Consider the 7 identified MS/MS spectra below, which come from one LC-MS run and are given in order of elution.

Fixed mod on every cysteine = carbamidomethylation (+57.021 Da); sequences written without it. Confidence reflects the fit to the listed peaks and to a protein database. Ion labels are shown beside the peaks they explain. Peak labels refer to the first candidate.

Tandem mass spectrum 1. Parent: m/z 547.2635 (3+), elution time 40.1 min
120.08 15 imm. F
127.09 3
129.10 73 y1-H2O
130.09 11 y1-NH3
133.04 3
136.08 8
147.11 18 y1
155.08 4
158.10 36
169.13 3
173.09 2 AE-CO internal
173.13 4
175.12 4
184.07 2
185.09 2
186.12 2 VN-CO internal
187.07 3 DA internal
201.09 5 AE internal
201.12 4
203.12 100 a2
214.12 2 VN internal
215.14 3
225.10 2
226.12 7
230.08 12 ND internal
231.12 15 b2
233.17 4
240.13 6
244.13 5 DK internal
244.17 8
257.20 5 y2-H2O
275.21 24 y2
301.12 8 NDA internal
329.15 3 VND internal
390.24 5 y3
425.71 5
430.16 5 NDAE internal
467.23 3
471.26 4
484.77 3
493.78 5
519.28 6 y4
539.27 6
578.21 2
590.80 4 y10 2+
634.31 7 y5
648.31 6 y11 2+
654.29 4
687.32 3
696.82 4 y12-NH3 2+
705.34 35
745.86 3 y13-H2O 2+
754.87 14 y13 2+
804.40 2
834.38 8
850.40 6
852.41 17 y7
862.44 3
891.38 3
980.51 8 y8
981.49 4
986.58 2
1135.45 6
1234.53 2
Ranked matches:
* MVNDAEKFADEDKK - 0.99
Share of listed intensity explained: 65% | Bonds covered: 11 of 13 | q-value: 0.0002 | Precursor neutral mass: 1638.769 Da | Order not shown by the fragments: A5-E6, F8-A9

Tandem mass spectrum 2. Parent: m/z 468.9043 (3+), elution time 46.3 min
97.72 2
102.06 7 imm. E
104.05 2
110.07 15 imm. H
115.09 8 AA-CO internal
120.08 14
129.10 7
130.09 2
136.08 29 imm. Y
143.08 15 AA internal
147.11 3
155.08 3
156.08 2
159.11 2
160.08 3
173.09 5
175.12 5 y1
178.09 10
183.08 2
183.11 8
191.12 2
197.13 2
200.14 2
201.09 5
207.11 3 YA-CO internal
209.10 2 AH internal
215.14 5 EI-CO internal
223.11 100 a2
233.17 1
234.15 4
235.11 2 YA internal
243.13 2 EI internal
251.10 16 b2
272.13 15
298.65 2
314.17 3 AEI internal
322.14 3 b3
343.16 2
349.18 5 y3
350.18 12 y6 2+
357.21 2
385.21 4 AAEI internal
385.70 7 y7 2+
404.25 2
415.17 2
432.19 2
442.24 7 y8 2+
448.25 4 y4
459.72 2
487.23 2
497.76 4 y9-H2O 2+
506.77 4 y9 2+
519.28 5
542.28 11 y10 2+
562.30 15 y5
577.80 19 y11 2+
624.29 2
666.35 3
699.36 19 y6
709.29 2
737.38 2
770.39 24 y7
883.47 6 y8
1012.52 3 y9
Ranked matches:
* SYAAEIAHNVSSR - 0.99
Share of listed intensity explained: 74% | Bonds covered: 10 of 12 | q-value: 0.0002 | Precursor neutral mass: 1403.691 Da | Order not shown by the fragments: S1-Y2
Looks chimeric with: EAAFDGISK [z=2] - y1 147.11, b2 201.09, y2 234.15, b3 272.13, y4 404.25, y5 519.28, y6 666.35, y7 737.38

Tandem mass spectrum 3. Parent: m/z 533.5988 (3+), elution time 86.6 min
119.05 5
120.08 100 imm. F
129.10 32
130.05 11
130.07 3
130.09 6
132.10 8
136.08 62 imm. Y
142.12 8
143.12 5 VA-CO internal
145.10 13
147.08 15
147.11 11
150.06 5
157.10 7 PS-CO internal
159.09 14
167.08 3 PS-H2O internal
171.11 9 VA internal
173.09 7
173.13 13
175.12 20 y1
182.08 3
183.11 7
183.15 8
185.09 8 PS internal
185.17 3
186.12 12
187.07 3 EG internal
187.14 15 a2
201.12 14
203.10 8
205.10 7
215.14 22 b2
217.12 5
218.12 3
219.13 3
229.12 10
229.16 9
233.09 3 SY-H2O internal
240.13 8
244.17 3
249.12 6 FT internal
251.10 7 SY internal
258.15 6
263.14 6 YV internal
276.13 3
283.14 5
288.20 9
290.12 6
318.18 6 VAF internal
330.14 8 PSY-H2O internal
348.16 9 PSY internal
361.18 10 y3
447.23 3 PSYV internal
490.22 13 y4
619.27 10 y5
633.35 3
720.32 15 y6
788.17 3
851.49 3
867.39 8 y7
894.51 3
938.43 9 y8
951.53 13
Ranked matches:
* ITPSYVAFTEEGER - 0.99
Share of listed intensity explained: 54% | Bonds covered: 8 of 13 | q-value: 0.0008 | Precursor neutral mass: 1597.775 Da | Order not shown by the fragments: I1-T2, P3-V6, G12-E13

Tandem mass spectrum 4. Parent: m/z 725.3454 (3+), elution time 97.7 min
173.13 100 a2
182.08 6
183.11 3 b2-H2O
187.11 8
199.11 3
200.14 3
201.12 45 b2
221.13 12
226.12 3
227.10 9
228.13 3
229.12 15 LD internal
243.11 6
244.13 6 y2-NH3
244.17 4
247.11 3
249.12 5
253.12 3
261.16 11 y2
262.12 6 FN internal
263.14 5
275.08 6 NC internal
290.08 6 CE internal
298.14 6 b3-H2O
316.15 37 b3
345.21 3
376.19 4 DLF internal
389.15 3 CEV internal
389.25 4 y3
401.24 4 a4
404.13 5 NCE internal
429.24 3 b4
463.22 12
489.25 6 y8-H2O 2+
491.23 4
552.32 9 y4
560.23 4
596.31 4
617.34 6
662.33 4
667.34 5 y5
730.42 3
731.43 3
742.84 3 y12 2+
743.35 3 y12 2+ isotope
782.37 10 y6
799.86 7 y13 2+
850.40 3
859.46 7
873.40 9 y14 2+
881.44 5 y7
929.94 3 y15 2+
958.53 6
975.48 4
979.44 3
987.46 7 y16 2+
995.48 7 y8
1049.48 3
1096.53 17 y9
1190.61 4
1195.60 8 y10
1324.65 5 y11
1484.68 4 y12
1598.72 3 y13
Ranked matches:
* SLDLFNCEVTNVDDYKNK - 0.99
Share of listed intensity explained: 72% | Bonds covered: 15 of 17 | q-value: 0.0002 | Precursor neutral mass: 2173.014 Da | Order not shown by the fragments: S1-L2, N17-K18

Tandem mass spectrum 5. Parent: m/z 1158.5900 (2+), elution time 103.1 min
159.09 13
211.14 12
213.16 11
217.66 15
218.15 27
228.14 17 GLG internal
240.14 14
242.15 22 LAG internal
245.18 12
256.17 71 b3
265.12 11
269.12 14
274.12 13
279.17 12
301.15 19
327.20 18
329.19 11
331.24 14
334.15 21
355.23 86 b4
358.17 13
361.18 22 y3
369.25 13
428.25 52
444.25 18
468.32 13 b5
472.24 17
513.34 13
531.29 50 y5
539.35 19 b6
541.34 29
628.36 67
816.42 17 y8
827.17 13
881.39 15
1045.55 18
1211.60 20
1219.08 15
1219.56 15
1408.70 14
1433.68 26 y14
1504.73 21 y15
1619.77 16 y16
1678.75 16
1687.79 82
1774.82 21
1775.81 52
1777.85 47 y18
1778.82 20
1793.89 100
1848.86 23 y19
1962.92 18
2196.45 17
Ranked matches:
* GVVVLAGTDAGETTTQGLDGLGER - 0.90
Share of listed intensity explained: 34% | Bonds covered: 10 of 23 | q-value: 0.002 | Precursor neutral mass: 2315.165 Da | Order not shown by the fragments: G1-V3, G7-T8, G11-Q16, G17-D19, G20-L21, G22-R24

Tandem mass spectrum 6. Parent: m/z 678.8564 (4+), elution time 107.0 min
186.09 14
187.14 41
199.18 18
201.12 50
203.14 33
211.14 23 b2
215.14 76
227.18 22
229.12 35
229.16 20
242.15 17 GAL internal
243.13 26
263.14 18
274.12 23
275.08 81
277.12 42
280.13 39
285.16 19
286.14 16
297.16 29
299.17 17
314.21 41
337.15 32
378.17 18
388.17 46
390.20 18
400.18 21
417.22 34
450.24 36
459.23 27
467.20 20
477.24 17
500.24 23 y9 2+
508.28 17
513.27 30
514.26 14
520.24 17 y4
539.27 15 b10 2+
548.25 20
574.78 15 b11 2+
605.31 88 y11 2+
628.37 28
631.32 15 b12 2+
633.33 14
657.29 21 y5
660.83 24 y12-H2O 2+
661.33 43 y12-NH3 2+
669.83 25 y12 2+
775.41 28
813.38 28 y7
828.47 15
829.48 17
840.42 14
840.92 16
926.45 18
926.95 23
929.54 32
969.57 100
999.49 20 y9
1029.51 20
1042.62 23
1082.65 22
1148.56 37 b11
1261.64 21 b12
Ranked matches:
* LPDHVSLEEGALLEPLSVGVHACNR - 0.90
Share of listed intensity explained: 24% | Bonds covered: 10 of 24 | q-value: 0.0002 | Precursor neutral mass: 2711.396 Da | Order not shown by the fragments: L1-P2, D3-G10, P15-L16, S17-V18, G19-V20, A22-R25

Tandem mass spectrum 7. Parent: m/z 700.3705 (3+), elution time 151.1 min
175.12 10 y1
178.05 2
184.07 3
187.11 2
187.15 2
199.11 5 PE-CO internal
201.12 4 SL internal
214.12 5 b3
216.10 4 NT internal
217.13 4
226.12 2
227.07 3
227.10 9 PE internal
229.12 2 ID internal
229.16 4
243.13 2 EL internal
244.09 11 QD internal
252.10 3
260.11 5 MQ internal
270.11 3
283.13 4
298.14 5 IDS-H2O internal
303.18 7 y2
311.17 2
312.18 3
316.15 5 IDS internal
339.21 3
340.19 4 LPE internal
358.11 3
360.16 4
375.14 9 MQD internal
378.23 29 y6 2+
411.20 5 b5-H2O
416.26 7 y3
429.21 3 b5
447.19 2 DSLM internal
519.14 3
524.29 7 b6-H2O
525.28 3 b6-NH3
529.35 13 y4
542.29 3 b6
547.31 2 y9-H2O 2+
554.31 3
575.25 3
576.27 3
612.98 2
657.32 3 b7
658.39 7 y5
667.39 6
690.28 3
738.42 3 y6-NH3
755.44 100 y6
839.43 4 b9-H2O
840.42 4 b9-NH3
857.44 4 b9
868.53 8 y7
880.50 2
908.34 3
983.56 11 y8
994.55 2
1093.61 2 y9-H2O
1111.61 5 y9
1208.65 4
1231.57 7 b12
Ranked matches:
* GGVNTIDSLMQDLPELLQR - 0.99
Share of listed intensity explained: 81% | Bonds covered: 14 of 18 | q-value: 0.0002 | Precursor neutral mass: 2098.090 Da | Order not shown by the fragments: G1-V3, N4-T5, S8-L9

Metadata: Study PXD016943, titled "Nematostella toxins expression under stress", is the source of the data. Source organism: Nematostella vectensis. Conditions of this sample: material: whole polyps (3 females pooled); strain: North Carolina population; treatment: control (20 °C, normal conditions). The proteins underwent trypsin digestion. These are HCD spectra acquired on Q Exactive.